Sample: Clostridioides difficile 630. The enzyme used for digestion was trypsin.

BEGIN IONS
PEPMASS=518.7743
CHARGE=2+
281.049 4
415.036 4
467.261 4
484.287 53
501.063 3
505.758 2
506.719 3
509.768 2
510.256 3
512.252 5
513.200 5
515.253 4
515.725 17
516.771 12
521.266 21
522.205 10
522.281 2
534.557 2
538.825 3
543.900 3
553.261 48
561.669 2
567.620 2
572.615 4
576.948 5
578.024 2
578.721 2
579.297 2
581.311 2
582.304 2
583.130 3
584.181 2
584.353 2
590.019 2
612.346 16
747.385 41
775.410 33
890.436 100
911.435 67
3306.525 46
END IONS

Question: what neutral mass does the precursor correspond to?
1035.534 Da; that is (m/z − 1.00728) times 2.

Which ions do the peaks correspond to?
[(553.261, "y5"), (484.287, "b4"), (612.346, "b6 +GA"), (775.410, "b7 +Y"), (890.436, "b8 +D"), (467.261, "b4-NH3"), (584.353, "a6"), (509.768, "precursor-H2O++"), (510.256, "precursor-NH3++")]

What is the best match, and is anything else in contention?
1. RIVDGAYDK - 0.95

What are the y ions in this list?
y5.